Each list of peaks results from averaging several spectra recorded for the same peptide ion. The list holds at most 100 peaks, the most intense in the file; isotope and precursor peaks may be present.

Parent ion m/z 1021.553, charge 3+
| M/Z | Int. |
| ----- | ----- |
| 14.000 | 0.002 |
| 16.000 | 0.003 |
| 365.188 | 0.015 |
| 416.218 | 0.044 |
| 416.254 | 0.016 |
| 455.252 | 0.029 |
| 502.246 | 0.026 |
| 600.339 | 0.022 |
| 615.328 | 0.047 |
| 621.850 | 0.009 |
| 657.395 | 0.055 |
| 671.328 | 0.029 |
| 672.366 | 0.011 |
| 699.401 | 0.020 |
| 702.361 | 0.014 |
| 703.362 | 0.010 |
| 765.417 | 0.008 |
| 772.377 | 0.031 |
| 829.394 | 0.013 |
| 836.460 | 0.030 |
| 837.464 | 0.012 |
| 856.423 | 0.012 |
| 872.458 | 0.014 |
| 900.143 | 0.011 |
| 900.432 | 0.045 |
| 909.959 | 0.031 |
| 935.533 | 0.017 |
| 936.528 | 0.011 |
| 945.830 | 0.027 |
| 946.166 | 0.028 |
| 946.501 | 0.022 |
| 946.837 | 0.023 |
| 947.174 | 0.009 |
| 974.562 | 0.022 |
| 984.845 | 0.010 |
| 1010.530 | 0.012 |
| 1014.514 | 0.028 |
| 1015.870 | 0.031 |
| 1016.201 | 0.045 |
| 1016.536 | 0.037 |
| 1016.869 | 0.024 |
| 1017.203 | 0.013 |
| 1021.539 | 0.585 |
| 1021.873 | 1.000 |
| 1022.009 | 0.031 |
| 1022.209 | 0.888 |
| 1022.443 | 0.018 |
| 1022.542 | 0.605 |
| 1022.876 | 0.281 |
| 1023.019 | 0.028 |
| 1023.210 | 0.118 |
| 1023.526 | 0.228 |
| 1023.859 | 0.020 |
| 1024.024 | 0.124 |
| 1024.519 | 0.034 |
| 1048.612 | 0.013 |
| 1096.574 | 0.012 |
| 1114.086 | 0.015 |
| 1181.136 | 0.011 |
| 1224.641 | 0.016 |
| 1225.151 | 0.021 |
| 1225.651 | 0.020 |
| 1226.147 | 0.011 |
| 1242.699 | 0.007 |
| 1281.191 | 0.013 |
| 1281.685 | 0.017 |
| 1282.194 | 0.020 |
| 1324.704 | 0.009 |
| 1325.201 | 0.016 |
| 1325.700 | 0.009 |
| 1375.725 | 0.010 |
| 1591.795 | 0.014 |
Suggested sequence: LNHHLSGLFGVSSLAWTGHLVHVAIPGSR [firm, 99%]
Modifications: none
Calculated mass: 3061.6362 Da
Residues whose order the peaks leave open: L1-N2, G7-L8, F9-A15, G18-H19, A24-I25, P26-R29
Interpreted peaks: 416.218 is y4; 600.339 is y6; 699.401 is y7; 836.460 is y8; 935.533 is y9; 1048.612 is y10; 1242.699 is y12; 621.850 is y12++; 672.366 is y13++; 765.417 is y14++; 1181.136 is y23++; 1224.641 is y24++; 1281.191 is y25++; 900.143 is y26+++; 945.830 is y27+++; 365.188 is b3; 502.246 is b4; 615.328 is b5; 702.361 is b6; 872.458 is b8; 1114.086 is b21++; 1015.870 is p-NH3+++; 1021.539 is p+++; 703.362 is b6 isotope; 837.464 is y8 isotope; 936.528 is y9 isotope; 946.166 is y27+++ isotope; 946.501 is y27+++ 2nd isotope; 946.837 is y27+++ 3rd isotope; 1016.201 is p-NH3+++ isotope; 1016.536 is p-NH3+++ 2nd isotope; 1016.869 is p-NH3+++ 3rd isotope; 1021.873 is p+++ isotope; 1022.209 is p+++ 2nd isotope; 1022.542 is p+++ 3rd isotope; 1225.151 is y24++ isotope; 1225.651 is y24++ 2nd isotope; 1226.147 is y24++ 3rd isotope; 1281.685 is y25++ isotope; 1282.194 is y25++ 2nd isotope

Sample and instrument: The sample was taken from Zea mays. Fragmentation = CID.